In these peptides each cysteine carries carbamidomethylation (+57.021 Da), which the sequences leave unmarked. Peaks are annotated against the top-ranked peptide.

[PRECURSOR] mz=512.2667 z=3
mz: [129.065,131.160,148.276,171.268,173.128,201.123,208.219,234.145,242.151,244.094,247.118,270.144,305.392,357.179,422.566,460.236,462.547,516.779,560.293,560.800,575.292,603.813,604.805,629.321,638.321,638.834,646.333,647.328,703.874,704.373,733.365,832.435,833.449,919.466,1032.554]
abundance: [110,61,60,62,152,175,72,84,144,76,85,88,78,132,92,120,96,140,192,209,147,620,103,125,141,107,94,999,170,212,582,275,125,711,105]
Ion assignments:
234.145 y2+
575.292 y5+
646.333 y6+
733.365 y7+
832.435 y8+
919.466 y9+
460.236 y9++
1032.554 y10+
516.779 y10++
560.293 y11++
603.813 y12++
647.328 y13++
703.874 y14++
129.065 b2+
242.151 b3+
638.321 y13-H2O++
173.128 int. LS-CO
201.123 int. LS
560.800 y11++ iso1
704.373 y14++ iso1
Candidate peptides:
- GALSSSLSVSAHGFSK | 0.99
Formula: C66H107N19O23
Precursor mass error: -0.3 ppm
Share of listed intensity explained: 80%
Backbone bonds with an ion: 11 of 15
Protein match: Large ribosomal subunit protein uL15 (rplO, A0A0D8FX62)
Measured neutral mass: 1533.778 Da
Residues the ladder does not order: G1-A2, H12-F14, S15-K16

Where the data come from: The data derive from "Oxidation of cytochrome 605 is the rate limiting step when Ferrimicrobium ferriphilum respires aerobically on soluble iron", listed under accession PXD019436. The sample under study is from Ferrimicrobium acidiphilum DSM 19497. Conditions of this sample: strain: DSM 19497; material: cells. Protease: trypsin. Setup: Orbitrap Fusion, HCD.